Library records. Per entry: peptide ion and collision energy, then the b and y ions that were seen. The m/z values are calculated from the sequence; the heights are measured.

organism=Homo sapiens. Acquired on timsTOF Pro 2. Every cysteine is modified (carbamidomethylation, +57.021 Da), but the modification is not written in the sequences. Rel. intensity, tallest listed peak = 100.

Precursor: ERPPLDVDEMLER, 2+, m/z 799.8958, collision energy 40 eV
383.204 100 b(3)
548.286 54 y(4)
593.341 39 b(5)
677.329 60 y(5)
708.367 80 b(6)
792.356 58 y(6)
807.436 19 b(7)
891.424 45 y(7)
922.463 18 b(8)
1006.451 50 y(8)
1295.630 34 b(11)
1313.641 43 y(11)

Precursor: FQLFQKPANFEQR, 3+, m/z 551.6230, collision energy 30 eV
276.134 46 b(2)
303.178 82 y(2)
431.214 89 y(7)++
432.220 32 y(3)
495.262 50 y(8)++
559.291 70 y(9)++
632.825 69 y(10)++
689.367 100 y(11)++
693.331 53 y(5)
861.421 46 y(7)
989.516 70 y(8)
1117.575 33 y(9)

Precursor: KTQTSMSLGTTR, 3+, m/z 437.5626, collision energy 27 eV
434.236 96 y(4)
459.256 100 b(4)
546.288 64 b(5)
634.352 61 y(6)
677.329 75 b(6)
764.361 68 b(7)

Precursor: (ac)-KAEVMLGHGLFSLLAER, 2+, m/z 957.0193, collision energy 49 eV
375.199 86 y(3)
470.261 41 b(4)
488.283 47 y(4)
601.301 57 b(5)
601.367 100 y(5)
688.399 83 y(6)
771.407 64 b(7)
835.467 83 y(7)
1078.571 18 b(10)
1225.640 52 b(11)
1312.672 30 b(12)

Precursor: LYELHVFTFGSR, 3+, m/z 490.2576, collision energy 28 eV
233.624 8 y(4)++
319.172 50 y(3)
532.288 94 y(9)++
567.289 68 y(5)
596.809 100 y(10)++
678.341 91 y(11)++
714.357 55 y(6)
813.425 46 y(7)
950.484 8 y(8)

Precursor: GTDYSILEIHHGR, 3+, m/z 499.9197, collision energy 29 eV
253.633 86 y(4)++
369.199 71 y(3)
431.238 98 y(7)++
487.780 87 y(8)++
531.296 100 y(9)++
612.828 89 y(10)++
619.342 64 y(5)
670.341 59 y(11)++
748.385 59 y(6)
861.469 56 y(7)

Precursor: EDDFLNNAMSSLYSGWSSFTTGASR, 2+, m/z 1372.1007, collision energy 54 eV
262.151 62 y(2)
360.104 49 b(3)
390.210 74 y(4)
491.257 100 y(5)
507.172 32 b(4)
592.305 58 y(6)
620.256 38 b(5)
734.299 51 b(6)
739.373 48 y(7)
826.405 66 y(8)
848.342 50 b(7)
913.437 77 y(9)
919.379 80 b(8)
1050.420 23 b(9)
1099.517 70 y(10)
1137.452 38 b(10)
1156.538 38 y(11)
1224.484 38 b(11)
1243.570 56 y(12)
1406.634 37 y(13)
1606.750 6 y(15)
1693.782 32 y(16)

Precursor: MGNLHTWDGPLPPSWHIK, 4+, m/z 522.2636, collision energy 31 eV
260.197 59 y(2)
384.214 100 y(6)++
397.256 65 y(3)
416.196 58 b(4)
555.245 41 b(10)++
670.367 40 y(5)
767.396 97 y(13)++
767.420 83 y(6)
864.473 63 y(7)
977.557 52 y(8)
1012.431 34 b(9)
1246.658 7 y(11)

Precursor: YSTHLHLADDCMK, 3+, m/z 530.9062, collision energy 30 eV
519.754 96 b(9)++
551.755 94 y(9)++
553.211 50 y(4)
620.284 67 y(10)++
668.238 48 y(5)
670.808 94 y(11)++
714.324 100 y(12)++
739.275 95 y(6)
739.352 87 b(6)
852.359 53 y(7)
923.473 46 b(8)
989.418 63 y(8)
1102.502 65 y(9)
1153.527 10 b(10)

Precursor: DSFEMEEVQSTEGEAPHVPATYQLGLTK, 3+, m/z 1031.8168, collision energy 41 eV
350.135 4 b(3)
418.266 8 y(4)
479.177 35 b(4)
531.350 27 y(5)
610.218 55 b(5)
659.409 27 y(6)
664.372 23 y(12)++
712.898 39 y(13)++
739.260 72 b(6)
748.417 33 y(14)++
812.938 84 y(15)++
822.472 29 y(7)
841.449 58 y(16)++
868.303 36 b(7)
905.970 21 y(17)++
923.520 20 y(8)
952.386 32 b(17)++
956.494 46 y(18)++
967.371 55 b(8)
994.557 15 y(9)
1000.010 91 y(19)++
1001.920 49 b(18)++
1064.039 71 y(20)++
1091.609 34 y(10)
1095.430 15 b(9)
1113.574 100 y(21)++
1178.095 32 y(22)++
1182.462 32 b(10)
1190.678 20 y(11)
1242.616 68 y(23)++
1283.510 30 b(11)
1308.136 56 y(24)++
1372.658 25 y(25)++
1424.790 23 y(13)
1446.192 15 y(26)++
1469.574 25 b(13)
1489.708 8 y(27)++
1495.827 39 y(14)
1598.616 15 b(14)
1669.653 24 b(15)

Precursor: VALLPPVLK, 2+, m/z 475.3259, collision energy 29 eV
260.197 16 y(2)
284.197 21 b(3)
359.265 9 y(3)
397.281 8 b(4)
456.318 13 y(4)
553.371 100 y(5)
591.386 7 b(6)
666.455 18 y(6)
779.539 19 y(7)
850.576 19 y(8)

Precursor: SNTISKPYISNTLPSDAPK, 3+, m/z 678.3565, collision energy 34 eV
303.130 100 b(3)
614.314 91 y(6)
728.394 47 b(7)
828.446 72 y(8)
865.970 70 y(16)++
895.452 74 b(17)++
1004.541 10 b(9)
1029.521 85 y(10)